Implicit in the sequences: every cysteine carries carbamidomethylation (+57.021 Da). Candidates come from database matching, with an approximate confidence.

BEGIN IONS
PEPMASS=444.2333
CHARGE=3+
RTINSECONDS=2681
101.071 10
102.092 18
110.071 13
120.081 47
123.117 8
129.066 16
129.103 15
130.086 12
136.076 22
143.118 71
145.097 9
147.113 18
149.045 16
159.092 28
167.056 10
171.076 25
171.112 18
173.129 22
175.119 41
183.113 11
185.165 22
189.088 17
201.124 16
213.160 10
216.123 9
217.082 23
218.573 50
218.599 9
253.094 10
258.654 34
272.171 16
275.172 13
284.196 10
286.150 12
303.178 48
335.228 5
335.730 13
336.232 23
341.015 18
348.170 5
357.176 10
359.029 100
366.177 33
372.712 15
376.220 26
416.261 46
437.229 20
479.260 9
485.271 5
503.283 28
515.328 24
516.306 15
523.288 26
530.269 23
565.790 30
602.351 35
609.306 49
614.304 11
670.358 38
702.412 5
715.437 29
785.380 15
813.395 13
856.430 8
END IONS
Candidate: LSAWEIDQGRR (0.99)
Calculated mass: 1329.6789 Da | Precursor error: -0.7 ppm | Explained intensity: 24% | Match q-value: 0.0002 | Source protein: Medium-chain specific acyl-CoA dehydrogenase, mitochondrial (Mcad, Q9VSA3) | Neutral mass: 1329.678 Da | Residues the ladder does not order: I6-D7, Q8-R10
Annotated peaks: y1 = 175.119, y4 = 516.306, y4++ = 258.654, y6++ = 372.712, y7++ = 437.229, y8++ = 530.269, y9++ = 565.790, y10++ = 609.306, b2 = 201.124, y5-NH3 = 614.304, y7-NH3 = 856.430, b2-H2O = 183.113, a2 = 173.129, int. IDQ = 357.176, imm(Q) = 101.071, imm(W) = 159.092
Another precursor seems to contribute: GLLVEQVK, 2+, precursor 443.27. Ions: y1 = 147.113, b2 = 171.112, b3 = 284.196, y4 = 503.283, y5 = 602.351, y6 = 715.437

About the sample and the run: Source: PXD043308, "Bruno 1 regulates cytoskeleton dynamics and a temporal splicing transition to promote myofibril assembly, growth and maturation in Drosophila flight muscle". The material is from Drosophila melanogaster. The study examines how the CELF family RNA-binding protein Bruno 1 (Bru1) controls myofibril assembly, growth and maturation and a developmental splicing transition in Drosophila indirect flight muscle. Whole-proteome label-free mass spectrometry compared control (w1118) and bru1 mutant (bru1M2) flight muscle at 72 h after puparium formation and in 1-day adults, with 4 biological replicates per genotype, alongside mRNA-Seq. Sample conditions: material: flight muscle. Enzyme: trypsin. Instrument: Q Exactive HF (fragmentation by HCD).